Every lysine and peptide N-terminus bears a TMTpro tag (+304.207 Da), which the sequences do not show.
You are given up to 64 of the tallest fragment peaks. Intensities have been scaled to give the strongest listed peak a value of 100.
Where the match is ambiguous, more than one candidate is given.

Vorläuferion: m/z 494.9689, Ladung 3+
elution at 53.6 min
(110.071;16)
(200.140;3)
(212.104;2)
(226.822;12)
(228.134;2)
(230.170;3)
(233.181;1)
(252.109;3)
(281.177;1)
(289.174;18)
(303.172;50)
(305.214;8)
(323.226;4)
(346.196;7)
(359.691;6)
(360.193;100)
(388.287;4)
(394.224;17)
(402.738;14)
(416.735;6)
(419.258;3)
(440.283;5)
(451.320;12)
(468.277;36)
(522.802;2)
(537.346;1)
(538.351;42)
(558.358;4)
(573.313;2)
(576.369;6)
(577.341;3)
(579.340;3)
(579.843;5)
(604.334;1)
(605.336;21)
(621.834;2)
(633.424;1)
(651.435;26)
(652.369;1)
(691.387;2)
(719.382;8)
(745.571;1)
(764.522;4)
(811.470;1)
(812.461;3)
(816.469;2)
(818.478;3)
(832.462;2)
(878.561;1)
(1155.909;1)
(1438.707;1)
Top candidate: YHNILSK
Est. probability: 99%
Mods: only the fixed ones | Molecular formula: C56[13C]14H113N13[15N]4O17 | Theoretical neutral mass: 1481.8851 Da | Matched intensity: 73% | Bonds covered: 6 of 6 | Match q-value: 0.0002 | Species: Bdellovibrio bacteriovorus | Measured neutral mass: 1481.885 Da | Residues the ladder does not order: none
Explained peaks: 110.071 [immonium H], 200.140 [int(NI-CO)], 228.134 [int(NI)], 252.109 [int(HN)], 303.172 [b2++], 305.214 [intact tag], 360.193 [b3++], 416.735 [b4++], 440.283 [a1+], 451.320 [y1+], 468.277 [b1+], 538.351 [y2+], 577.341 [a2+], 605.336 [b2+], 633.424 [y3-H2O+], 651.435 [y3+], 691.387 [a3+], 719.382 [b3+], 764.522 [y4+], 832.462 [b4+], 878.561 [y5+]

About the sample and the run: Derived from Bdellovibrio bacteriovorus HD100. Recorded for this sample: strain: HD100 and K-12 MG1655; material: cell pellet; genotype: wild type; medium: Ca/HEPES buffer. The digestion used trypsin. The experiment used Orbitrap Fusion Lumos as its mass spectrometer.